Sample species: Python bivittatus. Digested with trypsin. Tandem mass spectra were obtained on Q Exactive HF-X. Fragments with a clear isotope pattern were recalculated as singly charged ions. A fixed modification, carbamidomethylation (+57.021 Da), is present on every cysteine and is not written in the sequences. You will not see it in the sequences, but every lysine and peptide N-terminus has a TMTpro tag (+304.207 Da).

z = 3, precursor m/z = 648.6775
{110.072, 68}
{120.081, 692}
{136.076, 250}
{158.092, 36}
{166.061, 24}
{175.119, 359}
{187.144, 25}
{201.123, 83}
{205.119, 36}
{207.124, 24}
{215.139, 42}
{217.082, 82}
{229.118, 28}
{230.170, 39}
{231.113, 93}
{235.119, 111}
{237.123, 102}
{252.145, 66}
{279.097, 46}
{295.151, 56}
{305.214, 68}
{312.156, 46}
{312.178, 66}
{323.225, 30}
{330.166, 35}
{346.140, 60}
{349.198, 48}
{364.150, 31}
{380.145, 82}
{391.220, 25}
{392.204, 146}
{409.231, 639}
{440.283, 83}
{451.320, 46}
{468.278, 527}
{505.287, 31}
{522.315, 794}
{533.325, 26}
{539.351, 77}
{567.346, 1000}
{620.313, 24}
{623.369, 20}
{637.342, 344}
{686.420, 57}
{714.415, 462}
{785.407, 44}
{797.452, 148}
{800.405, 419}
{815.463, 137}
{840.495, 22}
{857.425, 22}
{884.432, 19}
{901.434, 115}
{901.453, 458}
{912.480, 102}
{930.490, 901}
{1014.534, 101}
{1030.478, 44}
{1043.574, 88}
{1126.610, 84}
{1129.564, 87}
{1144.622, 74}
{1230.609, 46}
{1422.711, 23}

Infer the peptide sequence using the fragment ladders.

The neutral mass calculated from the precursor m/z 648.6775 and charge 3+ is 1943.011 Da.

y ladder, read from the C-terminal end, beginning with water plus a proton (19.018):
y1 175.119: +156.101 = R
y2 312.178: +137.059 = H
y3 409.231: +97.053 = P
y4 522.315: +113.084 = L/I
y5 637.342: +115.027 = D
y6 800.405: +163.063 = Y
y7 901.453: +101.048 = T
y8 1014.534: +113.081 = L/I
y9 1129.564: +115.030 = D
y10 1230.609: +101.045 = T
What remains between the final y ion and the whole peptide (MH+)? 713.41 = a gap of unknown composition

In the b series, reading runs from the N-terminus and begins at a proton (1.007):
b1 468.278: +467.271 = Y with the terminal +304.21
b2 567.346: +99.068 = V
b3 714.415: +147.069 = F
b4 815.463: +101.048 = T
b5 930.490: +115.027 = D
b6 1043.574: +113.084 = L/I
b7 1144.622: +101.048 = T
b9 1422.711: +278.089 = a gap that may be D + Y, or F + M, or M + M(+15.99) (this step gives no order)

YVFTDLTYDIPHR is the matched peptide, and its calculated mass is 1943.011 Da. The mass differences alone cannot distinguish L from I.

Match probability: 0.99
Peak identities: b2 = 567.346, b5 = 930.490, y4 = 522.315, imm F = 120.081, y3 = 409.231, b1 = 468.278, b3 = 714.415, y7 = 901.453, y6 = 800.405, y1 = 175.119, y5 = 637.342, imm Y = 136.076, b4-H2O = 797.452, y3-NH3 = 392.204, b4 = 815.463, PH internal = 235.119, b5-H2O = 912.480, y8 = 1014.534, b6 = 1043.574, y9 = 1129.564, b7-H2O = 1126.610, DL-CO internal = 201.123, a1 = 440.283, TYD internal = 380.145, TD internal = 217.082, a2 = 539.351, b7 = 1144.622, tag ion = 305.214, imm H = 110.072, y2 = 312.178, FTD-H2O internal = 346.140, a3 = 686.420, y2-NH3 = 295.151, YD internal = 279.097, TDL-H2O internal = 312.156, y10 = 1230.609, LT internal = 215.139, y3^2+ = 205.119, y1-NH3 = 158.092, TDL internal = 330.166, FTD internal = 364.150, y4-NH3 = 505.287, DL internal = 229.118, y3-H2O = 391.220, LT-CO internal = 187.144, y5-NH3 = 620.313, PH-CO internal = 207.124, b9 = 1422.711, y7-NH3 = 884.432